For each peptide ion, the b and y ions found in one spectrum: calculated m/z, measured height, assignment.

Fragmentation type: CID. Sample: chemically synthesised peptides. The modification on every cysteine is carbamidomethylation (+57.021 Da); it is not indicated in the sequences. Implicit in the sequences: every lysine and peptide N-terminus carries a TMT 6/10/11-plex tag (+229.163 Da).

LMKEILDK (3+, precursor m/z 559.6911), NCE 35
188.642[3] [y1++]
343.254[10] [b1]
359.239[3] [y4++]
376.276[62] [y1]
416.280[10] [b3++]
474.295[8] [b2]
480.801[87] [b4++]
491.303[19] [y2]
537.343[53] [b5++]
593.885[16] [b6++]
602.389[16] [y6++]
604.387[30] [y3]
651.399[100] [b7++]
667.910[35] [y7++]
717.471[19] [y4]
846.513[6] [y5]
960.595[5] [b4]
1073.679[1] [b5]
1186.763[1] [b6]
1301.790[1] [b7]

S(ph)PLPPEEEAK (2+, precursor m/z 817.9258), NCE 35
376.276[5] [y1]
397.169[32] [b1]
447.313[8] [y2]
514.777[14] [y7++]
576.355[6] [y3]
607.305[44] [b3]
619.845[1] [y9++]
704.358[2] [b4]
705.398[9] [y4]
801.411[1] [b5]
834.441[1] [y5]
930.453[6] [b6]
931.493[7] [y6]
1028.546[100] [y7]
1059.496[3] [b7]
1141.630[1] [y8]
1188.539[5] [b8]
1238.683[75] [y9]
1259.576[2] [b9]

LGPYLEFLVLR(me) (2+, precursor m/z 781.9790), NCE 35
302.219[2] [y2]
343.254[29] [b1]
400.276[20] [b2]
401.287[5] [y3]
452.287[2] [y7++]
497.328[2] [b3]
514.371[3] [y4]
660.392[20] [b4]
661.440[38] [y5]
773.476[14] [b5]
790.482[10] [y6]
902.518[70] [b6]
903.566[33] [y7]
1049.587[36] [b7]
1066.630[4] [y8]
1162.671[31] [b8]
1163.682[53] [y9]
1220.704[100] [y10]
1261.739[33] [b9]
1374.823[24] [b10]

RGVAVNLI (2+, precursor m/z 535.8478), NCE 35
245.186[3] [y2]
307.203[2] [b4++]
356.737[6] [b5++]
359.229[1] [y3]
386.271[3] [b1]
413.758[87] [b6++]
443.293[2] [b2]
458.297[4] [y4]
470.301[100] [b7++]
529.334[2] [y5]
542.361[1] [b3]
613.398[3] [b4]
685.424[1] [y7]
712.467[8] [b5]
826.510[18] [b6]
939.594[4] [b7]

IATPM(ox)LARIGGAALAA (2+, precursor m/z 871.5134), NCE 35
343.254[40] [b1]
414.291[40] [b2]
515.339[73] [b3]
699.410[13] [b12++]
734.929[53] [b13++]
759.427[100] [b5]
791.471[60] [b14++]
799.478[7] [y9]
826.990[60] [b15++]
983.600[7] [y11]
1227.688[67] [y13]
1328.735[20] [y14]
1399.773[40] [y15]

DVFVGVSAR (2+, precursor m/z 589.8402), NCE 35
175.119[12] [y1]
246.156[4] [y2]
333.188[8] [y3]
345.197[80] [b1]
432.257[5] [y4]
444.266[44] [b2]
489.278[28] [y5]
591.334[5] [b3]
690.402[54] [b4]
735.415[57] [y7]
747.424[71] [b5]
834.483[100] [y8]
846.492[60] [b6]
933.524[33] [b7]
1004.561[14] [b8]

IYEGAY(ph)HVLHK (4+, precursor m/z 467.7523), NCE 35
257.171[10] [y2++]
288.187[3] [y5+++]
313.713[2] [y3++]
343.254[19] [b1]
363.247[4] [y4++]
369.197[9] [y6+++]
376.276[16] [y1]
392.876[23] [y7+++]
411.883[100] [y8+++]
431.777[15] [y5++]
454.897[2] [y9+++]
498.244[9] [b10+++]
506.318[38] [b2]
509.252[2] [y10+++]
513.335[8] [y2]
553.292[51] [y6++]
572.257[3] [b7++]
588.810[25] [y7++]
617.321[44] [y8++]
621.792[7] [b8++]
626.419[4] [y3]
635.360[26] [b3]
678.334[5] [b9++]
681.842[2] [y9++]
692.382[13] [b4]
725.487[1] [y4]
763.419[4] [b5]

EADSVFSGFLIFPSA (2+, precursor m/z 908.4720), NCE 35
274.140[12] [y3]
421.208[59] [y4]
534.292[3] [y5]
632.309[2] [b4]
647.376[10] [y6]
731.377[8] [b5]
794.445[3] [y7]
851.466[2] [y8]
878.446[8] [b6]
938.498[2] [y9]
965.478[4] [b7]
1022.499[2] [b8]
1085.567[3] [y10]
1169.568[18] [b9]
1282.652[13] [b10]
1395.736[100] [b11]
1542.804[60] [b12]

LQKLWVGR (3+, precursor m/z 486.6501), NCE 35
175.119[14] [y1]
232.140[4] [y2]
259.148[2] [y4++]
331.209[6] [y3]
343.254[15] [b1]
414.789[43] [b3++]
471.313[100] [b2]
494.319[3] [y6++]
517.288[12] [y4]
558.348[27] [y7++]
564.371[81] [b5++]
613.905[43] [b6++]
630.372[10] [y5]
642.416[86] [b7++]
941.655[1] [b4]

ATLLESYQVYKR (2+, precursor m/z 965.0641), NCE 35
301.207[20] [b1]
402.255[41] [b2]
515.339[62] [b3]
532.377[11] [y2]
543.319[8] [y6++]
586.835[24] [y7++]
628.423[55] [b4]
651.356[8] [y8++]
695.440[30] [y3]
707.898[8] [y9++]
757.466[91] [b5]
764.440[11] [y10++]
794.509[25] [y4]
814.964[24] [y11++]
844.498[24] [b6]
878.008[51] [b11++]
922.567[38] [y5]
1007.561[10] [b7]
1085.630[26] [y6]
1135.620[30] [b8]
1172.662[100] [y7]
1234.688[25] [b9]
1301.705[61] [y8]
1397.751[17] [b10]
1414.789[55] [y9]
1527.873[20] [y10]
1628.921[26] [y11]
1755.009[25] [b11]